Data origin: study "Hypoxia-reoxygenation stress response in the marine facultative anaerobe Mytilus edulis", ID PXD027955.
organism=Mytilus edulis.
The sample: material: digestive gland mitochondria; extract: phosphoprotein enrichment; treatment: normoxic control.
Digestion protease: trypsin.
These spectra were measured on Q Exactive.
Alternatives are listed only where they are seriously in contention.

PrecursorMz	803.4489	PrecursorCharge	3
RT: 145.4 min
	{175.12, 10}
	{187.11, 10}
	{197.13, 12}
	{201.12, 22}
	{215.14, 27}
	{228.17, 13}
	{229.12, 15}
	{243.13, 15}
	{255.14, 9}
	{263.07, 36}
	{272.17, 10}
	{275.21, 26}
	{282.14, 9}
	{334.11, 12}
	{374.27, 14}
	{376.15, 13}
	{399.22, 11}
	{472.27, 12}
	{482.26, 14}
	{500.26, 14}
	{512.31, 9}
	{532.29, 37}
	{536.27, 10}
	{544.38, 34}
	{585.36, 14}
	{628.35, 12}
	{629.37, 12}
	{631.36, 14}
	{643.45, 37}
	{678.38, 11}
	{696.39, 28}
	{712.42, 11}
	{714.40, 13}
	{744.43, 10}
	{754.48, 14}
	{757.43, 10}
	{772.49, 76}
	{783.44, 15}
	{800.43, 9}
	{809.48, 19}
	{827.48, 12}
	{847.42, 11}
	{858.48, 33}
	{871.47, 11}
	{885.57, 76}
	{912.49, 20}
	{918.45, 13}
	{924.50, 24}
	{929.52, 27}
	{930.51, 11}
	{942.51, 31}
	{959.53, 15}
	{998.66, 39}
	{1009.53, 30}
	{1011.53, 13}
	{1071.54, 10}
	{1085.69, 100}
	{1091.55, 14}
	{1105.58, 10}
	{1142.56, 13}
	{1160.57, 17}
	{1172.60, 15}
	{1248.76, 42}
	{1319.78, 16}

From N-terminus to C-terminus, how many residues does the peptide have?
21 residues long.

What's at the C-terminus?
K, lysine.

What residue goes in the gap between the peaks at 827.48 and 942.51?
They sit 115.03 apart, and that matches aspartate (D) (residue mass 115.03).

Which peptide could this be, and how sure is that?
1) EIKETLIDM[Oxidation]AYSLIEVGLVKK, confident, 99%

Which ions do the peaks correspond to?
mz,ion
275.21,y2 +KK
374.27,y3 +V
544.38,y5 +GL
643.45,y6 +V
772.49,y7 +E
885.57,y8 +I
998.66,y9 +L
1085.69,y10 +S
1248.76,y11 +Y
1319.78,y12 +A
243.13,b2 +EI
714.40,b6
827.48,b7 +I
942.51,b8 +D
754.48,y7-H2O
482.26,b4-H2O
696.39,b6-H2O
809.48,b7-H2O
924.50,b8-H2O
1071.54,b9-H2O
536.27,b9-H2O++
1142.56,b10-H2O
215.14,a2
201.12,internal SL
228.17,internal VK
229.12,internal ID
263.07,internal DM[Oxidation]
334.11,internal DM[Oxidation]A
376.15,internal IDM[Oxidation]
399.22,internal IEVG
Probably mixed in: FDGALNVDLTEFQTNLVPYPR/3 at m/z 803.74, with y1 175.12, y2 272.17, y4 532.29, y5 631.36, y7 858.48, y8 959.53